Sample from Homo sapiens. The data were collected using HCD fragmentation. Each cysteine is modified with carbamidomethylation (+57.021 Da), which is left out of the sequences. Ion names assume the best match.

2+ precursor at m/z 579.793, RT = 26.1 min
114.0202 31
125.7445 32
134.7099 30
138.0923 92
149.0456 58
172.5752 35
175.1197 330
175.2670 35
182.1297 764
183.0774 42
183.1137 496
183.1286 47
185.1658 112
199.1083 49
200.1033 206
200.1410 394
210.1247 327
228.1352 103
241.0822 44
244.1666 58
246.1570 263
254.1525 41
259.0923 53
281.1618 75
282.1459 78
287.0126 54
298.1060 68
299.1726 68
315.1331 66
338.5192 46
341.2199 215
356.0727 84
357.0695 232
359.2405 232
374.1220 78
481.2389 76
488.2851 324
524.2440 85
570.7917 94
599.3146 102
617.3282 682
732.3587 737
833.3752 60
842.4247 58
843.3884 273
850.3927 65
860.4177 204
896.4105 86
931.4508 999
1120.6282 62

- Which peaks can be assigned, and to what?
  175.1197 is y1; 200.1033 is internal AQ; 200.1410 is a2; 210.1247 is b2-H2O; 228.1352 is b2; 241.0822 is internal EE-H2O; 246.1570 is y2; 259.0923 is internal EE; 281.1618 is b3-H2O; 282.1459 is b3-NH3; 299.1726 is b3; 315.1331 is internal AQD; 359.2405 is y3; 374.1220 is internal DEE; 488.2851 is y4; 524.2440 is b5-H2O; 570.7917 is p-H2O 2+; 599.3146 is y5-H2O; 617.3282 is y5; 732.3587 is y6; 843.3884 is y7-NH3; 860.4177 is y7; 896.4105 is b8-NH3; 931.4508 is y8

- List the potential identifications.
  QVAQDEEIAR (confidence 99%)

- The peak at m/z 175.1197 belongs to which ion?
  The ion y1 gives the peak at m/z 175.1197; it corresponds to the last residue (R), charge 1+.